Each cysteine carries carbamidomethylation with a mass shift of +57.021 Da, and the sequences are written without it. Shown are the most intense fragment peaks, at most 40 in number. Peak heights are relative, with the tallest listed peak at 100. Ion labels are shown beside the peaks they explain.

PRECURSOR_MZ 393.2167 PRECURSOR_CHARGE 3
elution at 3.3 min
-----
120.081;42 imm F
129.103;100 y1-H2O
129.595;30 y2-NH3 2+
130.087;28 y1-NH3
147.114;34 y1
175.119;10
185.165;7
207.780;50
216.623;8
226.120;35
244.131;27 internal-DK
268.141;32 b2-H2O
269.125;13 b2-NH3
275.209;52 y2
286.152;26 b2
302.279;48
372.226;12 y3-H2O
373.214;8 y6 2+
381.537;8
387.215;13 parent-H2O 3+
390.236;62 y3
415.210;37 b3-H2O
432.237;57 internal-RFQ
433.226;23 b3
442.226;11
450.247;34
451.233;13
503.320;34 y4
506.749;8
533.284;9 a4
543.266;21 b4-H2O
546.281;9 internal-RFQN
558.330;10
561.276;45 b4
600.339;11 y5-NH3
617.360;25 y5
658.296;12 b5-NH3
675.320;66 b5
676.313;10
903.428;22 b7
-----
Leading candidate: ERFQNLDKK, secure, 99%
PTMs: none
Intensity explained: 77%
Bonds covered: 7 of 8
From protein: Actin-related protein 2/3 complex subunit 1B (ARPC1B, O15143)
Measured neutral mass: 1176.628 Da
Stretches of unproven order: E1-R2

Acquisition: Organism of origin: Homo sapiens. Recorded for this sample: material: sural nerve. The protease used was trypsin. MS2 spectra: HCD, acquired on Q Exactive HF.